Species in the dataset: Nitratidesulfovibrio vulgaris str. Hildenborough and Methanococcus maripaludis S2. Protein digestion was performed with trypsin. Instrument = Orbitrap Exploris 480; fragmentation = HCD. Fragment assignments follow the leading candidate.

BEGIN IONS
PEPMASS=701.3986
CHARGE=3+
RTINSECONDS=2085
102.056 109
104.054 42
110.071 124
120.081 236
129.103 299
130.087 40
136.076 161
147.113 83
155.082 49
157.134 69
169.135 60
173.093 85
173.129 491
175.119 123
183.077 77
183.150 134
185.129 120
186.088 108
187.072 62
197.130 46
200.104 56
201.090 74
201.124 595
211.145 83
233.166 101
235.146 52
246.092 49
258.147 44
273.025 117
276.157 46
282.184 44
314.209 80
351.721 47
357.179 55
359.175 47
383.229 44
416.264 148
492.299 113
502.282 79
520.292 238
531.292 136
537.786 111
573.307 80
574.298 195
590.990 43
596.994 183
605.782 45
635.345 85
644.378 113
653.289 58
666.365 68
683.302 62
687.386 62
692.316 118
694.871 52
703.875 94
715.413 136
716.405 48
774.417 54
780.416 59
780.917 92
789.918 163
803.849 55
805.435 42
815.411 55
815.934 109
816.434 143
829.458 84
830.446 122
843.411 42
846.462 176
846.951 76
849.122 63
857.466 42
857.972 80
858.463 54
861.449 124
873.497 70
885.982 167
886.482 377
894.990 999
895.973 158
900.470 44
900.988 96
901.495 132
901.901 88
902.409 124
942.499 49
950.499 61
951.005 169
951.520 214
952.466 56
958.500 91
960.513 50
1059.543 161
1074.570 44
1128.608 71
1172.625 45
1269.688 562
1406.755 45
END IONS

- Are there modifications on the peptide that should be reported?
  The answer is no.

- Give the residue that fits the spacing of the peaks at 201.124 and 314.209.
  Taking the difference yields 113.085, in agreement with leucine or isoleucine (L/I), residue mass 113.084.

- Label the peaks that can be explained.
  175.12 y1 +R; 416.26 y4 +AAV; 531.29 y5 +D; 644.38 y6 +L; 715.41 y7 +A; 830.45 y8 +D; 958.50 y9 +Q; 1059.54 y10 +T; 1172.63 y11 +L; 1269.69 y12 +P; 635.35 y12^2; 1406.76 y13 +H; 703.88 y13^2; 789.92 y15^2 +AT; 846.46 y16^2 +L; 894.99 y17^2 +P; 596.99 y17^3; 951.52 y18^2 +L; 201.12 b2 +SL; 314.21 b3 +L; 694.87 y13-18^2; 780.92 y15-18^2; 885.98 y17-18^2; 886.48 y17-17^2; 173.13 a2; 155.08 AT-18 internal; 157.13 LA-28 internal; 173.09 AT internal; 183.15 LP-28 internal; 185.13 LA internal; 187.07 DA internal; 211.15 LP internal; 282.18 PLA internal; 357.18 DAAV internal; 383.23 PLAT internal; 520.29 PLATH internal; 110.07 imm(H)

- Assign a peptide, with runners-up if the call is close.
  SLLPLATHPLTQDALDAAVR
Confidence in the match: 99%